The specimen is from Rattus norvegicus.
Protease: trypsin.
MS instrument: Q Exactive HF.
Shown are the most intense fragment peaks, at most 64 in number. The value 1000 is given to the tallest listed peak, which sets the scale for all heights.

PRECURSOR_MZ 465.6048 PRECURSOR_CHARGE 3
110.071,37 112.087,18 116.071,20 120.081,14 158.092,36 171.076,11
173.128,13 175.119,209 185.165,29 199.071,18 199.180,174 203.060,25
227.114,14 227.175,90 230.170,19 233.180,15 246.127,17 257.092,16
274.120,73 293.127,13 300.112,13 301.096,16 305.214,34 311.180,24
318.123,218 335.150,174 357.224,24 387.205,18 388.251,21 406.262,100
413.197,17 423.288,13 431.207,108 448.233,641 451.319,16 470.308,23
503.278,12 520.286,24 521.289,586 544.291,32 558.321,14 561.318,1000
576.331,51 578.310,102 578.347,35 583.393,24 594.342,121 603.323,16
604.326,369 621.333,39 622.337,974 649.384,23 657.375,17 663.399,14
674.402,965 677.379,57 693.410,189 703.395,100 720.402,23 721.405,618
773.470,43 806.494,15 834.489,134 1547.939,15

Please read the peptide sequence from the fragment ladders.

The precursor ion at m/z 465.6048 carries charge 3+, so its neutral mass is 1393.793 Da.

y ions: C-terminus first, starting mass water plus a proton (19.018):
y1 175.119: +156.101 = R
y2 335.150: +160.031 = C(+57.02)
y3 448.233: +113.083 = L/I
y4 561.318: +113.085 = L/I
y5 674.402: +113.084 = L/I
y6 773.470: +99.068 = V
Delta (MH+ - last y): 621.33 = a gap, perhaps M + W, after taking off the terminal +304.21

b ladder as read from the N-terminus, with a proton (1.007) as the base:
b1 406.262: +405.255 = T with the terminal +304.21
b2 521.289: +115.027 = D
b3 622.337: +101.048 = T
b4 721.405: +99.068 = V
b5 834.489: +113.084 = L/I

The peptide assignment is (tmtpro)-TDTVIILC(cam)R, for which the calculated mass is 1393.792 Da. Caveat: nothing in these steps tells L from I.

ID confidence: near certain, 99%
Fragment ions: Imm-R-NH3 (112.09), y1-NH3+ (158.09), y1+ (175.12), internal-II-CO (199.18), internal-II (227.18), internal-LC(cam)-CO (246.13), internal-LC(cam) (274.12), intact tag (305.21), y2-NH3+ (318.12), y2+ (335.15), internal-ILC(cam) (387.21), b1+ (406.26), y3-NH3+ (431.21), y3+ (448.23), b2-H2O+ (503.28), b2+ (521.29), y4-NH3+ (544.29), y4+ (561.32), a3+ (594.34), b3-H2O+ (604.33), b3+ (622.34), y5-NH3+ (657.38), y5+ (674.40), a4+ (693.41), b4-H2O+ (703.40), b4+ (721.41), y6+ (773.47), a5+ (806.49), b5+ (834.49)